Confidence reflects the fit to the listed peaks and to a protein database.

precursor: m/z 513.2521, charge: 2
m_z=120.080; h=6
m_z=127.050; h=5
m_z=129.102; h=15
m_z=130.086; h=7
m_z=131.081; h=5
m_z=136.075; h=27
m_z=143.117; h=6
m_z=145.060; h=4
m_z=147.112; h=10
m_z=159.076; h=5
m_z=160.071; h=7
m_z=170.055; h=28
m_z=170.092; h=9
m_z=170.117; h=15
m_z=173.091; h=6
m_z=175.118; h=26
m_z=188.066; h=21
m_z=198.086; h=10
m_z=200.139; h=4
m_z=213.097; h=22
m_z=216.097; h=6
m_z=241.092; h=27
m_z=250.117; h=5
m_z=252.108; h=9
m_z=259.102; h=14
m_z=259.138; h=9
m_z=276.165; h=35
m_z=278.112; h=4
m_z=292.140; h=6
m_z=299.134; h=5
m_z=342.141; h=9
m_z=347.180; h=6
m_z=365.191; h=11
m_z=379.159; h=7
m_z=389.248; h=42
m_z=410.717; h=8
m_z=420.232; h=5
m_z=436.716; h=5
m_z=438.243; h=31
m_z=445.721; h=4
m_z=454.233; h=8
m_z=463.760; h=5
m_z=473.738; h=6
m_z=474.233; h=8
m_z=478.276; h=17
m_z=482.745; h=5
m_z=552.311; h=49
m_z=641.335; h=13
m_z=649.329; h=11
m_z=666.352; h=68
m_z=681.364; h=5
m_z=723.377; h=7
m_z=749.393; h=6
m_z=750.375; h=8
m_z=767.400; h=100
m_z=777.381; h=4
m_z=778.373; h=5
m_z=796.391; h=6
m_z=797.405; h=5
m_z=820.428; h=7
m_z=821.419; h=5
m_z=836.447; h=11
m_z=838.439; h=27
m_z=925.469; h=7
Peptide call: (carb)-GSATNYITR
How sure: very high
Runners-up: none
Backbone bonds with an ion: 8 of 8; Protein: Pescadillo homolog (PES1, O00541); Protein positions: 12-20; Neutral mass: 1024.490 Da; Residues the ladder does not order: none
Ion assignments:
m_z=120.080; h=6; assignment=?
m_z=127.050; h=5; assignment=?
m_z=129.102; h=15; assignment=?
m_z=130.086; h=7; assignment=?
m_z=131.081; h=5; assignment=int(SA-CO)
m_z=136.075; h=27; assignment=imm. Y
m_z=143.117; h=6; assignment=?
m_z=145.060; h=4; assignment=?
m_z=147.112; h=10; assignment=?
m_z=159.076; h=5; assignment=int(SA)
m_z=160.071; h=7; assignment=a2
m_z=170.055; h=28; assignment=b2-H2O
m_z=170.092; h=9; assignment=?
m_z=170.117; h=15; assignment=?
m_z=173.091; h=6; assignment=int(AT)
m_z=175.118; h=26; assignment=y1
m_z=188.066; h=21; assignment=b2
m_z=198.086; h=10; assignment=int(TN-H2O)
m_z=200.139; h=4; assignment=?
m_z=213.097; h=22; assignment=?
m_z=216.097; h=6; assignment=int(TN)
m_z=241.092; h=27; assignment=b3-H2O
m_z=250.117; h=5; assignment=int(NY-CO)
m_z=252.108; h=9; assignment=?
m_z=259.102; h=14; assignment=b3
m_z=259.138; h=9; assignment=y2-NH3
m_z=276.165; h=35; assignment=y2
m_z=278.112; h=4; assignment=int(NY)
m_z=292.140; h=6; assignment=?
m_z=299.134; h=5; assignment=?
m_z=342.141; h=9; assignment=b4-H2O
m_z=347.180; h=6; assignment=?
m_z=365.191; h=11; assignment=?
m_z=379.159; h=7; assignment=int(TNY)
m_z=389.248; h=42; assignment=y3
m_z=410.717; h=8; assignment=y7-H2O^2+
m_z=420.232; h=5; assignment=?
m_z=436.716; h=5; assignment=?
m_z=438.243; h=31; assignment=?
m_z=445.721; h=4; assignment=?
m_z=454.233; h=8; assignment=y8-H2O^2+
m_z=463.760; h=5; assignment=?
m_z=473.738; h=6; assignment=?
m_z=474.233; h=8; assignment=?
m_z=478.276; h=17; assignment=?
m_z=482.745; h=5; assignment=?
m_z=552.311; h=49; assignment=y4
m_z=641.335; h=13; assignment=?
m_z=649.329; h=11; assignment=y5-NH3
m_z=666.352; h=68; assignment=y5
m_z=681.364; h=5; assignment=?
m_z=723.377; h=7; assignment=?
m_z=749.393; h=6; assignment=y6-H2O
m_z=750.375; h=8; assignment=y6-NH3
m_z=767.400; h=100; assignment=y6
m_z=777.381; h=4; assignment=?
m_z=778.373; h=5; assignment=?
m_z=796.391; h=6; assignment=?
m_z=797.405; h=5; assignment=?
m_z=820.428; h=7; assignment=y7-H2O
m_z=821.419; h=5; assignment=y7-NH3
m_z=836.447; h=11; assignment=?
m_z=838.439; h=27; assignment=y7
m_z=925.469; h=7; assignment=y8

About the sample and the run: Sample source (organism): Homo sapiens. Conditions of this sample: run type: fraction series; strain: HEK293; material: cells; dose: 1 mg peptide; fraction: 04. Enzyme used for proteolysis: trypsin. Fragmentation was done with HCD.